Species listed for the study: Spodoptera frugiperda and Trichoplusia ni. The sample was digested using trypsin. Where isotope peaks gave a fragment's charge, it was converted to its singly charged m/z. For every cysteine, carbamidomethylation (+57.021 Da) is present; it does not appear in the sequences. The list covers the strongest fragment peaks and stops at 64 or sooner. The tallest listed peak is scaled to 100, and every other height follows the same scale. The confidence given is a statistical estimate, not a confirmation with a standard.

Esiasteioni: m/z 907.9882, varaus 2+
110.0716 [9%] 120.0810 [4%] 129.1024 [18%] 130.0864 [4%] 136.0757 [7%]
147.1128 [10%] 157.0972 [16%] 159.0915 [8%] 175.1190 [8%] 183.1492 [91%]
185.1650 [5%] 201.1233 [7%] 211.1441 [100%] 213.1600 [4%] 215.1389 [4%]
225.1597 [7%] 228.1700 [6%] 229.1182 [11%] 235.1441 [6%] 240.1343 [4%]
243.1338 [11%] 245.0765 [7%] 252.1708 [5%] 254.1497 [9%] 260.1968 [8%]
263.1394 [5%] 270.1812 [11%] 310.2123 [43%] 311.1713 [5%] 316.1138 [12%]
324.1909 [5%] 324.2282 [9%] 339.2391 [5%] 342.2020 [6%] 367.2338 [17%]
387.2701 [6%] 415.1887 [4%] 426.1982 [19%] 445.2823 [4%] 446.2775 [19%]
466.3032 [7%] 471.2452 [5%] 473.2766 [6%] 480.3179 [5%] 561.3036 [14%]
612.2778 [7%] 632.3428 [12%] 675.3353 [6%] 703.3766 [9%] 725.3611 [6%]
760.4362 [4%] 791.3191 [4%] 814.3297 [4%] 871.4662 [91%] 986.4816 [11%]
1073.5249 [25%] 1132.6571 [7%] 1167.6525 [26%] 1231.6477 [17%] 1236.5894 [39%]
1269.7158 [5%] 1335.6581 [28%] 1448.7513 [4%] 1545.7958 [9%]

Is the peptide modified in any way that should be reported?
No, nothing to report.

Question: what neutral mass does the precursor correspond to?
Mass (neutral) 1813.962 Da, computed as (m/z − 1.00728) × 2.

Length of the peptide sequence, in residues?
It has 17 residues.

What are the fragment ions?
147.1128	y1 +K
260.1968	y2 +L
446.2775	y3 +W
561.3036	y4 +D
632.3428	y5 +A
703.3766	y6 +A
871.4662	y8 +PA
1073.5249	y10 +SD
1236.5894	y11 +Y
1335.6581	y12 +V
1448.7513	y13 +I
1545.7958	y14 +P
157.0972	b2 +GV
270.1812	b3 +L
367.2338	b4 +P
480.3179	b5 +I
130.0864	y1-NH3
252.1708	b3-H2O
129.1024	a2
339.2391	a4
183.1492	int. LP-CO
185.1650	int. VL-CO
211.1441	int. LP
213.1600	int. VL
235.1441	int. VY-CO
240.1343	int. PAA
263.1394	int. VY
310.2123	int. VLP
311.1713	int. PAAA
324.2282	int. LPI
426.1982	int. PAAAD
473.2766	int. PIVY
612.2778	int. PAAADW
675.3353	int. PIVYSD
136.0757	imm(Y)
159.0915	imm(W)

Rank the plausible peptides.
GVLPIVYSDPAAADWLK
Reliability: confident

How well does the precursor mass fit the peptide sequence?
Error in ppm: +0.2 (calculated m/z 907.9880).

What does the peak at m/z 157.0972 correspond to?
The peak at m/z 157.0972 comes from b2, that is, the first 2 residues (GV), charge 1+.

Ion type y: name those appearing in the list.
y1, y2, y3, y4, y5, y6, y8, y10, y11, y12, y13 and y14.

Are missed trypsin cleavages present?
No, none.